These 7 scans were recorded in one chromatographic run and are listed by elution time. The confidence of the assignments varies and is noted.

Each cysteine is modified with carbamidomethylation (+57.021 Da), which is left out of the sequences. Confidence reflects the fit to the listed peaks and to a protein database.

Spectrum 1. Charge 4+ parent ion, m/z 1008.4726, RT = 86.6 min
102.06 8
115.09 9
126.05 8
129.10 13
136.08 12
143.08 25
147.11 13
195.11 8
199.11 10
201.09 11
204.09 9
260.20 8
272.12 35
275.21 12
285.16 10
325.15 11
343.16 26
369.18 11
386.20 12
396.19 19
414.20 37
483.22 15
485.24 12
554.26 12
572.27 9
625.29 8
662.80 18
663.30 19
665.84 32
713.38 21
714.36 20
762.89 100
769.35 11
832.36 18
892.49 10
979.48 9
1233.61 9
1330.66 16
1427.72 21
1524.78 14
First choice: AAEAAASAYYNPGNPHNVYMPTSQPPPPPYYPPEDKK at M+1 [less likely, 30%]; else AAEAAASAYYNPGNPHN[Deamidated]VYMPTSQPPPPPYYPPEDKK [less likely, 20%]; else AAEAAASAYYN[Deamidated]PGNPHNVYMPTSQPPPPPYYPPEDKK [less likely, 15%]; else AAEAAASAYYNPGN[Deamidated]PHNVYMPTSQPPPPPYYPPEDKK [less likely, 15%]
Measured neutral mass: 4029.861 Da (M+1 peak)
Assigned peaks under the best match:
102.06 8 imm. E
115.09 9 a2
126.05 8 none
129.10 13 y1-H2O
136.08 12 imm. Y
143.08 25 b2
147.11 13 y1
195.11 8 internal PP
199.11 10 internal PT
201.09 11 internal AE
204.09 9 none
260.20 8 none
272.12 35 b3
275.21 12 y2
285.16 10 none
325.15 11 b4-H2O
343.16 26 b4
369.18 11 none
386.20 12 a5
396.19 19 b5-H2O
414.20 37 b5
483.22 15 none
485.24 12 b6
554.26 12 b7-H2O
572.27 9 b7
625.29 8 b8-H2O
662.80 18 none
663.30 19 none
665.84 32 y11 2+
713.38 21 y6
714.36 20 y12 2+
762.89 100 y13 2+
769.35 11 none
832.36 18 none
892.49 10 none
979.48 9 none
1233.61 9 y10
1330.66 16 y11
1427.72 21 y12
1524.78 14 y13

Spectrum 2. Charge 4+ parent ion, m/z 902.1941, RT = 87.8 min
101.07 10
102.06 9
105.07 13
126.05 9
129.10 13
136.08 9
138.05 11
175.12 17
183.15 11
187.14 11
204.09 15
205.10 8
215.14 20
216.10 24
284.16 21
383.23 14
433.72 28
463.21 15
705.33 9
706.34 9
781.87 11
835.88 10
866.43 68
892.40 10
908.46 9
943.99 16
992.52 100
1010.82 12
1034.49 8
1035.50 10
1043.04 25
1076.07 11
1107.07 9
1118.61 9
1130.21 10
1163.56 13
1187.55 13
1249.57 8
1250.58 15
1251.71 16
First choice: ITSVSTGNLCTEEQTPPPRPEAYPIPTQTYTR at M+1 [about even, 45%]; else ITSVSTGN[Deamidated]LCTEEQTPPPRPEAYPIPTQTYTR [less likely, 15%]
Either deamidation, or the instrument picked a heavier isotope.
Measured neutral mass: 3604.747 Da (M+1 peak)
Assigned peaks under the best match:
101.07 10 imm. Q
102.06 9 imm. E
105.07 13 none
126.05 9 none
129.10 13 none
136.08 9 imm. Y
138.05 11 none
175.12 17 y1
183.15 11 none
187.14 11 a2
204.09 15 none
205.10 8 none
215.14 20 b2
216.10 24 none
284.16 21 b3-H2O
383.23 14 b4-H2O
433.72 28 y7 2+
463.21 15 none
705.33 9 none
706.34 9 none
781.87 11 none
835.88 10 none
866.43 68 y7
892.40 10 none
908.46 9 none
943.99 16 y16 2+
992.52 100 y17 2+
1010.82 12 none
1034.49 8 none
1035.50 10 none
1043.04 25 y18 2+
1076.07 11 none
1107.07 9 y19 2+
1118.61 9 none
1130.21 10 none
1163.56 13 none
1187.55 13 none
1249.57 8 none
1250.58 15 none
1251.71 16 none

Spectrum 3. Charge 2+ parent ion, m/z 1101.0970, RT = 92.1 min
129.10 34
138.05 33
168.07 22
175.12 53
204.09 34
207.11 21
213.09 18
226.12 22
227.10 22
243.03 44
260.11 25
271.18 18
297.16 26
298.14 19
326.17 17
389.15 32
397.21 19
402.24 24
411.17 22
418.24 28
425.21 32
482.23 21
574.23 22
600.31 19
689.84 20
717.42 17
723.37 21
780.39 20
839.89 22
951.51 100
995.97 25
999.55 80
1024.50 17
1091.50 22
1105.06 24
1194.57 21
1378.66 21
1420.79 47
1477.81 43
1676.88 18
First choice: AGGLPGAAQGPPNLPGQTTIQVR at M+1 [highly likely, 90%]
Mods: none; Molecular formula: C95H158N30O30; Calculated mass: 2199.1760 Da; Bonds covered: 7 of 22; Measured neutral mass: 2200.179 Da (M+1 peak)
Assigned peaks:
129.10 34 none
138.05 33 none
168.07 22 none
175.12 53 y1
204.09 34 none
207.11 21 none
213.09 18 none
226.12 22 internal PGA
227.10 22 none
243.03 44 none
260.11 25 none
271.18 18 none
297.16 26 internal PGAA
298.14 19 none
326.17 17 none
389.15 32 none
397.21 19 none
402.24 24 y3
411.17 22 none
418.24 28 none
425.21 32 internal PGAAQ
482.23 21 internal PGAAQG
574.23 22 none
600.31 19 none
689.84 20 none
717.42 17 y6
723.37 21 b9
780.39 20 b10
839.89 22 none
951.51 100 y19 2+
995.97 25 none
999.55 80 y9
1024.50 17 none
1091.50 22 none
1105.06 24 none
1194.57 21 none
1378.66 21 none
1420.79 47 y13
1477.81 43 y14
1676.88 18 none

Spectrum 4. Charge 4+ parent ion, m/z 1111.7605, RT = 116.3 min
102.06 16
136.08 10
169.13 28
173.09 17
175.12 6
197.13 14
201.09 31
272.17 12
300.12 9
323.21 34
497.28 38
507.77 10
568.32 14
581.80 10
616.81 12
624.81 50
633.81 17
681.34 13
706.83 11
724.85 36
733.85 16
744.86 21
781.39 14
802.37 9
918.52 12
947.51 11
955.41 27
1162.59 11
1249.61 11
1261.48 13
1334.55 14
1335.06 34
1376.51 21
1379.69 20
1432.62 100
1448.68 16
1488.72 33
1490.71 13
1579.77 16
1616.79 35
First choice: AEPPKPEVVDSTESIPVSDEDSDAMVDDPNDEDFVPFRPR at M+1 [highly likely, 90%]
Mods: none; Molecular formula: C190H288N48O73S; Calculated mass: 4442.0020 Da; Bonds covered: 11 of 39; Measured neutral mass: 4443.013 Da (M+1 peak)
Assigned peaks:
102.06 16 imm. E
136.08 10 none
169.13 28 internal PV-CO
173.09 17 a2
175.12 6 y1
197.13 14 internal PV
201.09 31 b2
272.17 12 y2
300.12 9 none
323.21 34 internal PPK
497.28 38 none
507.77 10 none
568.32 14 none
581.80 10 y9 2+
616.81 12 b12-H2O 2+
624.81 50 none
633.81 17 none
681.34 13 b13-H2O 2+
706.83 11 none
724.85 36 b14-H2O 2+
733.85 16 b14 2+
744.86 21 y12 2+
781.39 14 b15-H2O 2+
802.37 9 y13 2+
918.52 12 y7
947.51 11 b9
955.41 27 y25 3+
1162.59 11 y9
1249.61 11 none
1261.48 13 none
1334.55 14 y23 2+
1335.06 34 y23 2+ isotope
1376.51 21 none
1379.69 20 none
1432.62 100 y25 2+
1448.68 16 b14-H2O
1488.72 33 y12
1490.71 13 none
1579.77 16 b15
1616.79 35 none

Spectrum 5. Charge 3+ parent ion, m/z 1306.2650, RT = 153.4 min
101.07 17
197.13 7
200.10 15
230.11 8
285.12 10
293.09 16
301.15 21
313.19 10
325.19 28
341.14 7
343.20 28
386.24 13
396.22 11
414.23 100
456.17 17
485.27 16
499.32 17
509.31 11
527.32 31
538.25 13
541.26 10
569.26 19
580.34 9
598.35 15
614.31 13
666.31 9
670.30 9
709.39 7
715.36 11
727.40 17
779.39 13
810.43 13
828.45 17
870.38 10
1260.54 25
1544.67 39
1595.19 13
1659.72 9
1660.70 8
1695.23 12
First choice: LTQAIAETPENDIPETEVEDDEGWMSHVLQFEDK at M+1 [highly likely, 90%]
Mods: none; Molecular formula: C169H255N41O64S; Calculated mass: 3914.7680 Da; Bonds covered: 10 of 33; Measured neutral mass: 3915.773 Da (M+1 peak)
Assigned peaks:
101.07 17 imm. Q
197.13 7 b2-H2O
200.10 15 internal QA
230.11 8 internal TQ
285.12 10 none
293.09 16 none
301.15 21 internal TQA
313.19 10 internal QAI
325.19 28 b3-H2O
341.14 7 internal PEN
343.20 28 b3
386.24 13 a4
396.22 11 b4-H2O
414.23 100 b4
456.17 17 internal PEND
485.27 16 none
499.32 17 a5
509.31 11 b5-H2O
527.32 31 b5
538.25 13 y4
541.26 10 none
569.26 19 internal PENDI
580.34 9 b6-H2O
598.35 15 b6
614.31 13 none
666.31 9 y5
670.30 9 none
709.39 7 b7-H2O
715.36 11 none
727.40 17 b7
779.39 13 y6
810.43 13 b8-H2O
828.45 17 b8
870.38 10 none
1260.54 25 y21 2+
1544.67 39 y26 2+
1595.19 13 y27 2+
1659.72 9 y28 2+
1660.70 8 none
1695.23 12 y29 2+

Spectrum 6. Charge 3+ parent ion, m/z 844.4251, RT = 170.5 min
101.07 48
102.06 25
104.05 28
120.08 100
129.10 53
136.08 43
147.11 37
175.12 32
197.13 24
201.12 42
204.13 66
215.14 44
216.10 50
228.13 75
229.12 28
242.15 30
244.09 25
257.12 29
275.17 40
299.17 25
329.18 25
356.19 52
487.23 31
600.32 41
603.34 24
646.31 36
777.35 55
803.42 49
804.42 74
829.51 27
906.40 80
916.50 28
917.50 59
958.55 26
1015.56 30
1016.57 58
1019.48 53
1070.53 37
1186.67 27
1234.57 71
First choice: VQQMIGQIDGLISQLEMDQQAGK at M+1 [highly likely, 90%]
Mods: none; Molecular formula: C106H180N30O37S2; Calculated mass: 2529.2567 Da; Bonds covered: 13 of 22; Measured neutral mass: 2530.253 Da (M+1 peak)
Assigned peaks:
101.07 48 imm. Q
102.06 25 imm. E
104.05 28 imm. M
120.08 100 none
129.10 53 y1-H2O
136.08 43 none
147.11 37 y1
175.12 32 none
197.13 24 none
201.12 42 internal IS
204.13 66 y2
215.14 44 none
216.10 50 internal SQ
228.13 75 b2
229.12 28 internal ID
242.15 30 internal QI
244.09 25 internal DQ
257.12 29 internal QQ
275.17 40 y3
299.17 25 internal IGQ
329.18 25 internal ISQ
356.19 52 b3
487.23 31 b4
600.32 41 b5
603.34 24 none
646.31 36 y6
777.35 55 y7
803.42 49 none
804.42 74 none
829.51 27 none
906.40 80 y8
916.50 28 none
917.50 59 none
958.55 26 none
1015.56 30 none
1016.57 58 none
1019.48 53 y9
1070.53 37 b10
1186.67 27 none
1234.57 71 y11

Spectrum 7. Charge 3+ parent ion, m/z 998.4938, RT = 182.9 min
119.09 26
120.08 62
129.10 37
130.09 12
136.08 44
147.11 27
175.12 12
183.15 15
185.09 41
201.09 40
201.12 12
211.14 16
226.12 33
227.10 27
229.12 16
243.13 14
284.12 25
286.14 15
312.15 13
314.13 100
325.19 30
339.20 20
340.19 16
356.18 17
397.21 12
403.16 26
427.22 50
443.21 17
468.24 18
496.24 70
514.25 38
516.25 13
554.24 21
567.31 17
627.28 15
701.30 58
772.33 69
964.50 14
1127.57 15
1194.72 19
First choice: [Acetyl]-AAELSMGPELPTSPLAMEYVNDFDLLK [about even, 60%]
Measured neutral mass: 2992.460 Da
Assigned peaks:
119.09 26 none
120.08 62 imm. F
129.10 37 y1-H2O
130.09 12 y1-NH3
136.08 44 imm. Y
147.11 27 y1
175.12 12 none
183.15 15 internal LP-CO
185.09 41 b2
201.09 40 internal AE
201.12 12 internal LS
211.14 16 internal LP
226.12 33 none
227.10 27 internal PE
229.12 16 internal DL
243.13 14 internal EL
284.12 25 internal GPE
286.14 15 a3
312.15 13 none
314.13 100 b3
325.19 30 none
339.20 20 none
340.19 16 internal PEL
356.18 17 none
397.21 12 internal GPEL
403.16 26 none
427.22 50 b4
443.21 17 none
468.24 18 none
496.24 70 b5-H2O
514.25 38 b5
516.25 13 none
554.24 21 none
567.31 17 internal PTSPLA
627.28 15 b6-H2O
701.30 58 none
772.33 69 none
964.50 14 none
1127.57 15 none
1194.72 19 none

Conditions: organism=Homo sapiens. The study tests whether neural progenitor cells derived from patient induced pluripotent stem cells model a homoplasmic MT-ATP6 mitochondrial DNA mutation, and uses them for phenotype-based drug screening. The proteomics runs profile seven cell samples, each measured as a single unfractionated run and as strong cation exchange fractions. Recorded for this sample: method: strong cation exchange fractionation; extract: strong cation exchange peptide fraction; fraction: SCX fraction 4. The protease here was trypsin. Ions fragmented via HCD.